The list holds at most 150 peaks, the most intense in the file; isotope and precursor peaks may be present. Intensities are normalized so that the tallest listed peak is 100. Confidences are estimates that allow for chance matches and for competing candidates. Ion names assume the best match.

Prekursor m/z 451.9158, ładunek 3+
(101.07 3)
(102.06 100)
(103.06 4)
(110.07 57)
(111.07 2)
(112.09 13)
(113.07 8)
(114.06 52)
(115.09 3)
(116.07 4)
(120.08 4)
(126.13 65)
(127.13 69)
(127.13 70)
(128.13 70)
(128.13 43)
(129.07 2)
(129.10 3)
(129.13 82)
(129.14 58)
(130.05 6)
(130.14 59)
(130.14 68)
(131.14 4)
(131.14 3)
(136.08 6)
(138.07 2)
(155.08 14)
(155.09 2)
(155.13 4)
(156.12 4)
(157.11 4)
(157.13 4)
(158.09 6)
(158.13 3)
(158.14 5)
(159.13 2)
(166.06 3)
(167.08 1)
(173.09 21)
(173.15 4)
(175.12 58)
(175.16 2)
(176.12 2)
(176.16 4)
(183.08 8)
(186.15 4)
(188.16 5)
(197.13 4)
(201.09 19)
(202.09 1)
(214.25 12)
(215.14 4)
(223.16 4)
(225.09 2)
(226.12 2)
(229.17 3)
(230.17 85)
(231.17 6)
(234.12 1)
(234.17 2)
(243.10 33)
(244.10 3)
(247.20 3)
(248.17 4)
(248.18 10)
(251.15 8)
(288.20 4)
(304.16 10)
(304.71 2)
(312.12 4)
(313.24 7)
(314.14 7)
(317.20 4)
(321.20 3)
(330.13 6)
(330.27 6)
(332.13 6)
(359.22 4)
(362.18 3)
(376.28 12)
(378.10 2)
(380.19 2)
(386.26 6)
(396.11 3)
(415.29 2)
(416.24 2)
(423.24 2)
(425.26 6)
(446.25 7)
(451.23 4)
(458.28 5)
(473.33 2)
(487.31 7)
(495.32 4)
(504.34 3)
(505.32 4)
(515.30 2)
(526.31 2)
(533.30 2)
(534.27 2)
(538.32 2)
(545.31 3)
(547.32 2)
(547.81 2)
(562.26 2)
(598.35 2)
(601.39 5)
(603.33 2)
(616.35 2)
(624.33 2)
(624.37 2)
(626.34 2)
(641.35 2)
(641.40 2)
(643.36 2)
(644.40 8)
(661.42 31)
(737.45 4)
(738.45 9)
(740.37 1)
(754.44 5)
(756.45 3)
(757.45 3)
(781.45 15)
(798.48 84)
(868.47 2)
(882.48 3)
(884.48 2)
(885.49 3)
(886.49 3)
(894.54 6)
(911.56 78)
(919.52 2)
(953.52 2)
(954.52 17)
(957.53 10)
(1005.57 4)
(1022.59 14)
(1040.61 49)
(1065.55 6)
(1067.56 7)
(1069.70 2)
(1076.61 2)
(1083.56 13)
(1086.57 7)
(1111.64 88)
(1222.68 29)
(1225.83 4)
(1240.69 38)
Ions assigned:
mz,ion
175.12,y1 +R
304.16,y2 +E
661.42,y3 +K[TMT6plex]
798.48,y4 +H
911.56,y5 +L
1040.61,y6 +E
1111.64,y7 +A
1240.69,y8 +E
114.06,b1 +[Acetyl]-A
243.10,b2 +E
314.14,b3 +A
157.11,y1-18
158.09,y1-17
644.40,y3-17
781.45,y4-17
894.54,y5-17
1022.59,y6-18
547.32,y7-18^2
547.81,y7-17^2
1222.68,y8-18
225.09,b2-18
446.25,precursor-17^3
173.09,internal EA-28
183.08,internal EA-18
201.09,internal EA
223.16,internal LH-28
251.15,internal LH
312.12,internal EAE-18
330.13,internal EAE
362.18,internal ELH-18
380.19,internal ELH
451.23,internal AELH
487.31,internal K[TMT6plex]E
495.32,internal HK[TMT6plex]
624.37,internal HK[TMT6plex]E
737.45,internal ELHK[TMT6plex]
102.06,immonium E
110.07,immonium H
112.09,immonium R-17
230.17,tag ion
126.13,reporter ion
127.13,reporter ion
127.13,reporter ion
128.13,reporter ion
128.13,reporter ion
129.13,reporter ion
129.14,reporter ion
130.14,reporter ion
130.14,reporter ion
131.14,reporter ion
131.14,reporter ion
103.06,immonium E 13C
111.07,immonium H 13C
176.12,y1 13C
202.09,internal EA 13C
231.17,tag ion 13C
244.10,b2 13C
ID: [Acetyl]-AEAELHK[TMT6plex]ER
Probability correct: 99%
Close rivals: none
Modified residues: acetylation on the N-terminus and a TMT 6/10/11-plex tag on K7 | Chemical formula: C55[13C]4H97N16[15N]O19 | Theoretical neutral mass: 1352.7251 Da | Precursor error: +0.3 ppm | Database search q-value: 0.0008 | From protein: PALM2-AKAP2 fusion protein (PALM2AKAP2, Q9Y2D5) | Species: Homo sapiens | Residues whose order the peaks leave open: none

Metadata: The biological material was derived from Homo sapiens. Experimental condition: strain: iPSC line with NKX2-1 GFP and SFTPC tdTomato reporters; material: iPSC-derived alveolar epithelial type 2 cells; genotype: doxycycline-inducible KRAS G12D in AAVS1; extract: whole proteome; tmt mix: doxycycline vs vehicle. The sample was digested using trypsin. Measurements were performed with Q Exactive HF-X as the instrument. Processing: isotope clusters collapsed and converted to charge 1; other peaks left as measured.